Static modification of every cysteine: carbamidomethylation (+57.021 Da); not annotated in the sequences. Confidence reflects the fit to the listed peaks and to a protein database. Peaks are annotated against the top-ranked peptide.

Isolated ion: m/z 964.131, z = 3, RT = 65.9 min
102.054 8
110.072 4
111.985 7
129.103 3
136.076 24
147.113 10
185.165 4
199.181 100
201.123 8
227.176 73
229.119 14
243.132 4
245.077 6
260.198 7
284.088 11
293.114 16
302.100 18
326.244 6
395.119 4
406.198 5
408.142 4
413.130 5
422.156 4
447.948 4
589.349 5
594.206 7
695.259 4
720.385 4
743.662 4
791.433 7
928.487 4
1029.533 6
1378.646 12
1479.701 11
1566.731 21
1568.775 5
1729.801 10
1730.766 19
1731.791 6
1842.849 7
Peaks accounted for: y1 = 147.113, y2 = 260.198, y5 = 589.349, y6 = 720.385, y7 = 791.433, y8 = 928.487, y9 = 1029.533, y12 = 1378.646, y13 = 1479.701, y14 = 1566.731, y15 = 1729.801, y16 = 1842.849, b2 = 227.176, b3 = 326.244, y1-18 = 129.103, a2 = 199.181, int(VE-28) = 201.123, int(VE) = 229.119, int(EI) = 243.132, int(DE) = 245.077, int(EY) = 293.114, int(YEI) = 406.198, int(EYE) = 422.156, immonium E = 102.054, immonium H = 110.072, immonium Y = 136.076
Best hit: IIVEGDEYEIYSTDAYTHAMSELIK (almost certain, 99%)
Intensity explained: 79%
Bonds covered: 14 of 24
Protein match: Electron transfer flavoprotein subunit alpha (TPE_1253, S5ZZM0)
Residues: 68-92
Specificity: one end was not made by the enzyme
Stretches of unproven order: E4-E9, D14-Y16, S21-L23

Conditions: Experimental condition: organism: Treponema pedis; material: cell pellet. The protein sample was treated with trypsin for digestion. Which instrument? Q Exactive.